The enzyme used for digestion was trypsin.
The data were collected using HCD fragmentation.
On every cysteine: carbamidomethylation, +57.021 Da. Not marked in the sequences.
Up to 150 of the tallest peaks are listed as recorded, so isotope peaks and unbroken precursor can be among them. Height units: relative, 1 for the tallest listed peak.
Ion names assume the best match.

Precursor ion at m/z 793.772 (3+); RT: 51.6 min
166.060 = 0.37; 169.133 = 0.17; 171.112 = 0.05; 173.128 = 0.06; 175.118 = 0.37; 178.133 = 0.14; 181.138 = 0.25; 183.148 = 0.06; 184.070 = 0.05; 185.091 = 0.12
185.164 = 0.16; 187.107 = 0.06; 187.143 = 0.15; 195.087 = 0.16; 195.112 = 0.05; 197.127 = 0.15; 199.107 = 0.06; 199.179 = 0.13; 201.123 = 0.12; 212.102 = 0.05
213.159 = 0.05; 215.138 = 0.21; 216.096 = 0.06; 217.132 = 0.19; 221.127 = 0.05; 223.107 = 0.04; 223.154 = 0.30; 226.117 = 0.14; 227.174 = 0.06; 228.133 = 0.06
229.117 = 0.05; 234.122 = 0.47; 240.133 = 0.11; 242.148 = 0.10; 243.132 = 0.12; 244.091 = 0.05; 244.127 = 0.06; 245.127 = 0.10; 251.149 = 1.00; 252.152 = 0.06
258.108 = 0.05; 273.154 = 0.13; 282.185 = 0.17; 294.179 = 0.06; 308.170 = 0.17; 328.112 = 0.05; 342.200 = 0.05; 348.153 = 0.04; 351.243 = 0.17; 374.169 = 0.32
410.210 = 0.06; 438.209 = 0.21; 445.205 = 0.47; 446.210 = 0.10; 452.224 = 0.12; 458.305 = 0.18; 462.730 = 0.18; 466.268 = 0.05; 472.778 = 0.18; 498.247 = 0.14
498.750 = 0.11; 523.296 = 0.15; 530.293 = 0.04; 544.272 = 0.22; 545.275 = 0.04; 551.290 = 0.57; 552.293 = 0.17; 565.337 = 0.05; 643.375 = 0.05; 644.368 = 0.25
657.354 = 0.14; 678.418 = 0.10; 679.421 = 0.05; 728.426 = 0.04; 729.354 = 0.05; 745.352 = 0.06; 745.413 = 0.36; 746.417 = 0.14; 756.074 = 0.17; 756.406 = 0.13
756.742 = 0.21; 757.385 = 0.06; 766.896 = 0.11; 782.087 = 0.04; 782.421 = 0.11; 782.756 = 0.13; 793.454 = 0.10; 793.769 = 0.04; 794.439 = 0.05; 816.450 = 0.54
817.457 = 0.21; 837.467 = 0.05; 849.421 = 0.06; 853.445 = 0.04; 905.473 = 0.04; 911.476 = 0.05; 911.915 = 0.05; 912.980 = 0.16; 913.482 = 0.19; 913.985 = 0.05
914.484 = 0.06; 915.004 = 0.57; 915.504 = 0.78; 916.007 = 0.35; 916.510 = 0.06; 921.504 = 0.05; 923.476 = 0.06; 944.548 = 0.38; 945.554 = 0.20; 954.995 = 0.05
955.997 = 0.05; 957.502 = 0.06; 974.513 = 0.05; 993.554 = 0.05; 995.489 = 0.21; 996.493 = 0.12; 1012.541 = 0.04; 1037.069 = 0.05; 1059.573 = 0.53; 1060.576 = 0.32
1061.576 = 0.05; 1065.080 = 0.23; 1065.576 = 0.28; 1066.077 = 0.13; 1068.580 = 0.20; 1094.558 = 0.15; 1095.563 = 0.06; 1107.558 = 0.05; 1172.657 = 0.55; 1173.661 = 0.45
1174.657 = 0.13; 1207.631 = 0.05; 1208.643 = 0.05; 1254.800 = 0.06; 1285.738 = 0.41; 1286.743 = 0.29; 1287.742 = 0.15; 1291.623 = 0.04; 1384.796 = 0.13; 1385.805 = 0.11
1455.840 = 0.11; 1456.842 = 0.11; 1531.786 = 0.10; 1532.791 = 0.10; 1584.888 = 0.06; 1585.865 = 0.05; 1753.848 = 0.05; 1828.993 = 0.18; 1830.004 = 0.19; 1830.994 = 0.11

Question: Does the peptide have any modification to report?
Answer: No, nothing to report.

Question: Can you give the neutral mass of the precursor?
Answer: 2378.294 Da, where the mass equals 3 times (m/z − 1.00728).

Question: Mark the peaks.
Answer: 175.118 y1 +R, 458.305 y4 +GLI, 294.179 y5^2 +E, 644.368 y6 +G, 745.413 y7 +T, 816.450 y8 +A, 944.548 y9 +K, 472.778 y9^2, 1059.573 y10 +D, 530.293 y10^2, 1172.657 y11 +L, 1285.738 y12 +I, 643.375 y12^2, 1384.796 y13 +V, 1455.840 y14 +A, 728.426 y14^2, 1584.888 y15 +E, 1828.993 y17 +PF, 915.004 y17^2, 1065.080 y21^2, 756.074 y22^3 +H, 251.149 b2 +LH, 308.170 b3 +G, 452.224 b5 +SG, 551.290 b6 +V, 462.730 b9^2 +PFE, 995.489 b10 +A, 498.247 b10^2, 1094.558 b11 +V, 1207.631 b12 +I, 782.421 b15^2 +LDK, 223.154 a2, 523.296 a6, 793.769 prec^3, 169.133 VP-CO internal, 171.112 AV internal, 185.164 VI-CO internal, 195.087 HG internal, 197.127 VP internal, 199.179 IL-CO internal, 201.123 LD-CO internal, 213.159 VI internal, 217.132 PF-CO internal, 227.174 IL internal, 229.117 LD internal, 244.091 GEG internal, 244.127 DK internal, 245.127 PF internal, 342.200 ILD internal, 348.153 FEA internal, 374.169 PFE internal, 445.205 PFEA internal, 544.272 PFEAV internal, 657.354 PFEAVI internal, 252.152 b2 isotope, 446.210 PFEA internal isotope, 498.750 b10^2 isotope, 545.275 PFEAV internal isotope, 552.293 b6 isotope, 746.417 y7 isotope, 756.406 y22^3 isotope, 756.742 y22^3 2nd isotope, 817.457 y8 isotope, 915.504 y17^2 isotope, 916.007 y17^2 2nd isotope, 916.510 y17^2 3rd isotope, 945.554 y9 isotope, 996.493 b10 isotope, 1060.576 y10 isotope, 1061.576 y10 2nd isotope, 1065.576 y21^2 isotope, 1066.077 y21^2 2nd isotope, 1095.563 b11 isotope, 1173.661 y11 isotope, 1174.657 y11 2nd isotope, 1208.643 b12 isotope, 1286.743 y12 isotope, 1287.742 y12 2nd isotope, 1385.805 y13 isotope, 1456.842 y14 isotope, 1830.004 y17 isotope, 1830.994 y17 2nd isotope

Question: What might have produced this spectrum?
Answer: LHGSGVPFEAVILDKATGEGLIR
Posterior probability: 0.99
Competing matches: none